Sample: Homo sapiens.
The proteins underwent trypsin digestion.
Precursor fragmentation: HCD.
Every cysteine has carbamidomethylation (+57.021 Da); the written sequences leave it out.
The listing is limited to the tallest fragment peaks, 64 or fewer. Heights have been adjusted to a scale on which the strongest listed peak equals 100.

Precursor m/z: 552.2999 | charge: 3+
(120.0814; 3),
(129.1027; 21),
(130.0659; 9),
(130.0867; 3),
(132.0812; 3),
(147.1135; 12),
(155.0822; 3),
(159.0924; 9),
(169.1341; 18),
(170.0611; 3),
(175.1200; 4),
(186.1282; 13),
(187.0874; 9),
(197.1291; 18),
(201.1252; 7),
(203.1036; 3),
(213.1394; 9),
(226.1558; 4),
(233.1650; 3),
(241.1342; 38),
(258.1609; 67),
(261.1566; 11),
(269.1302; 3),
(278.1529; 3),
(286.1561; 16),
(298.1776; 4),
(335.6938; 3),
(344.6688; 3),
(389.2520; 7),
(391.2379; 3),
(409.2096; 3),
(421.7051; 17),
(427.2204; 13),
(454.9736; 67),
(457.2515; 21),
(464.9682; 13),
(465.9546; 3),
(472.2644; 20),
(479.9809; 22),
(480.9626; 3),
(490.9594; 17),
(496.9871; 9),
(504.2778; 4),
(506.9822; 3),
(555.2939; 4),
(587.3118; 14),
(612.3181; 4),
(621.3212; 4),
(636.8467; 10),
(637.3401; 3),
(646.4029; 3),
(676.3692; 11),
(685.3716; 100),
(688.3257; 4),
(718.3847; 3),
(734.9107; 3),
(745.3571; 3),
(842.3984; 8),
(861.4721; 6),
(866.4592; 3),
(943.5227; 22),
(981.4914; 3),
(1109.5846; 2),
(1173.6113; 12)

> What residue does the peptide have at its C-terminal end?
It is lysine (K).

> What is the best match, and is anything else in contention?
WVPVTEPKVDDKNK
Probability: 99%
Runners-up: none found

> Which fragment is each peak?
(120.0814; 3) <?>,
(129.1027; 21) <y1-H2O>,
(130.0659; 9) <?>,
(130.0867; 3) <y1-NH3>,
(132.0812; 3) <?>,
(147.1135; 12) <y1>,
(155.0822; 3) <?>,
(159.0924; 9) <W immonium>,
(169.1341; 18) <internal-VP-CO>,
(170.0611; 3) <?>,
(175.1200; 4) <?>,
(186.1282; 13) <?>,
(187.0874; 9) <?>,
(197.1291; 18) <internal-VP>,
(201.1252; 7) <internal-VT>,
(203.1036; 3) <?>,
(213.1394; 9) <?>,
(226.1558; 4) <internal-PK>,
(233.1650; 3) <?>,
(241.1342; 38) <?>,
(258.1609; 67) <a2>,
(261.1566; 11) <y2>,
(269.1302; 3) <?>,
(278.1529; 3) <?>,
(286.1561; 16) <b2>,
(298.1776; 4) <internal-PVT>,
(335.6938; 3) <?>,
(344.6688; 3) <?>,
(389.2520; 7) <y3>,
(391.2379; 3) <?>,
(409.2096; 3) <?>,
(421.7051; 17) <?>,
(427.2204; 13) <internal-PVTE>,
(454.9736; 67) <?>,
(457.2515; 21) <y12 3+>,
(464.9682; 13) <?>,
(465.9546; 3) <?>,
(472.2644; 20) <y8 2+>,
(479.9809; 22) <?>,
(480.9626; 3) <?>,
(490.9594; 17) <?>,
(496.9871; 9) <?>,
(504.2778; 4) <y4>,
(506.9822; 3) <?>,
(555.2939; 4) <?>,
(587.3118; 14) <y10 2+>,
(612.3181; 4) <?>,
(621.3212; 4) <?>,
(636.8467; 10) <y11 2+>,
(637.3401; 3) <?>,
(646.4029; 3) <?>,
(676.3692; 11) <y12-H2O 2+>,
(685.3716; 100) <y12 2+>,
(688.3257; 4) <?>,
(718.3847; 3) <?>,
(734.9107; 3) <y13 2+>,
(745.3571; 3) <?>,
(842.3984; 8) <?>,
(861.4721; 6) <?>,
(866.4592; 3) <?>,
(943.5227; 22) <y8>,
(981.4914; 3) <?>,
(1109.5846; 2) <?>,
(1173.6113; 12) <y10>